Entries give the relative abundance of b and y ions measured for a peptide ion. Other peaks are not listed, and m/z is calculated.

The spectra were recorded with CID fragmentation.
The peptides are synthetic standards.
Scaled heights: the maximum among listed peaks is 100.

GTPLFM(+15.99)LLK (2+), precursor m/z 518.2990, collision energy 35
260.197	1	y2+
369.213	2	b4+
439.264	100	y7++
489.788	5	y8++
667.385	3	y5+
776.401	2	b7+
877.522	7	y7+
889.485	7	b8+

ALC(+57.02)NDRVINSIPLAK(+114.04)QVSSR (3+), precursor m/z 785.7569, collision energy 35
262.151	3	y2+
345.159	1	b3+
349.183	6	y3+
409.728	2	y6++
415.203	2	b7++
445.246	5	y7++
448.251	5	y4+
459.202	2	b4+
471.745	5	b8++
501.788	3	y8++
528.766	4	b9++
550.315	65	y9++
572.282	19	b10++
574.229	1	b5+
576.310	11	y5+
606.857	6	y10++
628.824	4	b11++
650.373	2	y11++
677.351	4	b12++
707.394	3	y12++
730.330	5	b6+
763.936	10	y13++
769.411	4	b14++
813.470	2	y14++
818.448	12	y6+
829.398	7	b7+
889.485	15	y7+
890.480	9	b15++
891.521	4	y15++
942.483	13	b8+
954.510	3	b16++
1002.569	6	y8+
1004.044	6	b17++
1006.056	6	y17++
1047.560	5	b18++
1056.526	5	b9+
1086.071	7	y18++
1091.076	2	b19++
1099.622	100	y9+
1143.557	9	b10+
1212.706	1	y10+
1256.642	44	b11+
1466.778	1	b13+
1537.816	1	b14+

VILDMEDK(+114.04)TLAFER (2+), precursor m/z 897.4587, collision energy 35
304.162	15	y2+
326.244	2	b3+
441.271	11	b4+
451.230	56	y3+
489.772	2	y7++
522.267	74	y4+
547.285	2	y8++
572.311	7	b5+
580.287	1	b9++
611.807	3	y9++
635.351	37	y5+
636.829	12	b10++
672.347	2	b11++
677.327	11	y10++
701.354	12	b6+
734.840	29	y11++
736.399	45	y6+
745.882	2	b12++
791.383	100	y12++
810.403	2	b13++
816.381	19	b7+
847.925	14	y13++
978.537	32	y7+
1058.519	17	b8+
1093.564	35	y8+
1159.566	11	b9+
1222.606	37	y9+
1272.650	23	b10+
1343.688	27	b11+
1353.647	20	y10+
1468.674	16	y11+
1490.756	11	b12+
1581.758	9	y12+
1619.799	9	b13+

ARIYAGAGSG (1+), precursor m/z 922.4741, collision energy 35
341.230	26	b3+
348.151	17	y5+
419.188	43	y6+
504.293	35	b4+
575.330	55	b5+
582.252	28	y7+
632.352	60	b6+
695.336	27	y8+
703.389	56	b7+
760.410	60	b8+
847.442	100	b9+
851.437	41	y9+

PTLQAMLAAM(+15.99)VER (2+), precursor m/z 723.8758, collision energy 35
304.162	4	y2+
312.192	3	b3+
403.230	6	y3+
440.250	13	b4+
511.287	13	b5+
550.265	15	y4+
621.302	41	y5+
624.826	8	y11++
642.328	17	b6+
692.340	100	y6+
755.412	15	b7+
805.424	44	y7+
826.449	17	b8+
897.486	9	b9+
936.464	44	y8+
1007.501	46	y9+
1044.522	5	b10+
1135.560	21	y10+
1143.590	5	b11+
1248.644	10	y11+
1272.633	6	b12+
1349.692	2	y12+

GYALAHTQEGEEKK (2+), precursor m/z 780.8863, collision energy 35
275.208	14	y2+
292.129	21	b3+
404.250	10	y3+
405.213	7	b4+
421.711	7	b8++
476.250	7	b5+
486.233	7	b9++
533.293	7	y4+
543.265	24	y9++
578.783	17	y10++
590.314	31	y5+
613.309	38	b6+
635.325	52	y11++
643.786	14	b12++
670.844	34	y12++
707.833	34	b13++
714.357	34	b7+
719.357	21	y6+
752.376	14	y13++
842.416	24	b8+
847.416	10	y7+
948.463	45	y8+
971.458	31	b9+
1028.480	7	b10+
1085.522	100	y9+
1156.559	45	y10+
1157.522	38	b11+
1269.643	10	y11+
1286.565	76	b12+
1340.680	3	y12+
1414.660	24	b13+

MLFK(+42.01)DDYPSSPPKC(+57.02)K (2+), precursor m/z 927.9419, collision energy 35
307.143	6	y2+
392.200	6	b3+
435.238	3	y3+
532.291	11	y4+
562.306	9	b4+
570.258	1	b9++
589.779	2	y10++
629.344	94	y5+
677.333	17	b5+
710.826	4	b12++
716.376	19	y6+
732.345	18	y12++
774.874	3	b13++
792.360	37	b6+
803.408	8	y7+
805.880	61	y13++
854.889	4	b14++
862.422	7	y14++
900.461	100	y8+
955.423	21	b7+
1052.476	2	b8+
1063.524	74	y9+
1139.508	4	b9+
1178.551	32	y10+
1226.540	21	b10+
1293.578	33	y11+
1323.593	1	b11+
1463.683	7	y12+
1548.740	2	b13+
1610.752	3	y13+
1708.771	2	b14+

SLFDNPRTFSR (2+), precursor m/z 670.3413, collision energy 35
262.151	2	y2+
382.214	7	y6++
409.219	3	y3+
439.236	100	y7++
463.219	1	b4+
496.749	2	y8++
510.267	9	y4+
570.283	5	y9++
577.262	1	b5+
626.825	2	y10++
763.421	2	y6+
830.416	3	b7+
931.463	1	b8+
1078.532	2	b9+
1165.564	5	b10+

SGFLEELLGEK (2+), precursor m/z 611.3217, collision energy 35
276.155	3	y2+
292.129	39	b3+
333.177	60	y3+
405.213	19	b4+
446.261	25	y4+
465.761	2	y8++
534.256	20	b5+
539.295	46	y9++
559.345	19	y5+
567.806	3	y10++
663.298	9	b6+
688.388	50	y6+
776.383	19	b7+
817.430	100	y7+
889.467	47	b8+
930.514	62	y8+
946.488	6	b9+
1075.531	19	b10+
1077.583	6	y9+

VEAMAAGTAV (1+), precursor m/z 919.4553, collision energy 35
418.230	3	y5+
489.267	4	y6+
502.233	4	b5+
573.270	12	b6+
620.307	4	y7+
630.292	9	b7+
691.344	4	y8+
731.339	32	b8+
802.376	100	b9+
820.387	1	y9+

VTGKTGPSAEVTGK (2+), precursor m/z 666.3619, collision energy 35
201.123	1	b2+
204.134	3	y2+
305.182	11	y3+
386.240	17	b4+
400.219	3	b9++
404.250	13	y4+
464.740	1	b10++
473.746	3	y10++
487.287	30	b5+
514.275	1	b11++
533.293	15	y5+
537.793	17	y11++
544.309	14	b6+
564.798	4	b12++
566.304	59	y12++
593.309	10	b13++
604.330	7	y6+
616.828	38	y13++
641.362	3	b7+
728.394	6	b8+
788.415	25	y8+
799.431	35	b9+
845.436	73	y9+
928.473	25	b10+
946.484	100	y10+
1027.542	14	b11+
1074.579	3	y11+
1128.589	10	b12+
1131.600	10	y12+
1185.611	7	b13+

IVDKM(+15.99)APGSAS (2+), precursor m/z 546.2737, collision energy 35
177.087	5	y2+
213.160	23	b2+
321.140	2	y4+
328.187	7	b3+
386.207	4	b7++
414.718	5	b8++
418.193	89	y5+
440.197	9	y9++
456.282	5	b4+
458.234	23	b9++
489.230	7	y6+
489.732	26	y10++
493.752	96	b10++
603.317	7	b5+
636.266	5	y7+
674.354	93	b6+
764.361	14	y8+
771.407	7	b7+
828.428	7	b8+
879.388	100	y9+
915.460	19	b9+
978.456	5	y10+
986.498	2	b10+